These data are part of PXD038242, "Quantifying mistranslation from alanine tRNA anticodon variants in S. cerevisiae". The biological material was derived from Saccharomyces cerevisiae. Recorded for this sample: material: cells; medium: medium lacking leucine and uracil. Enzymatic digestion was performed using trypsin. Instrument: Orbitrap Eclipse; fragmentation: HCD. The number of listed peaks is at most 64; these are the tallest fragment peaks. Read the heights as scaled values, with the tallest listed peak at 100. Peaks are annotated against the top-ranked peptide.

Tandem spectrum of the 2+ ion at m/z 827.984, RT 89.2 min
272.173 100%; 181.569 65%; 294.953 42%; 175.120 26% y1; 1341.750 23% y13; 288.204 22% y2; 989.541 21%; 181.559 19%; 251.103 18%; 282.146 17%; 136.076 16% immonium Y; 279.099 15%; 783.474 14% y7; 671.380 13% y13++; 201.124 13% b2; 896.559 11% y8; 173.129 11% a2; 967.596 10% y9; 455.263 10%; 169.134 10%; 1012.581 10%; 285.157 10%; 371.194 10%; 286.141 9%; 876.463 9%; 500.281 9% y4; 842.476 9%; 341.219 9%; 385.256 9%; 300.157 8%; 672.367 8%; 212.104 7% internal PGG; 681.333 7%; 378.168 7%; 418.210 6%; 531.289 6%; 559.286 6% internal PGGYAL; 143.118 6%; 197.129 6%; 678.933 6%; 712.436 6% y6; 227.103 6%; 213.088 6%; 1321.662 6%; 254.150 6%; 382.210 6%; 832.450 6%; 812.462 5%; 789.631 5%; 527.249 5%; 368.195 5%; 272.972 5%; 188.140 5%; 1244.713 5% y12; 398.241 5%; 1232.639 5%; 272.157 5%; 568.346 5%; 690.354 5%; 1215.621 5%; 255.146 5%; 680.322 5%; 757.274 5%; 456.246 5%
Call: SIIPGGYALAIVPDLR (confidence 99%)
Mods: none
Explained intensity: 25%
Bond coverage: 10 of 15
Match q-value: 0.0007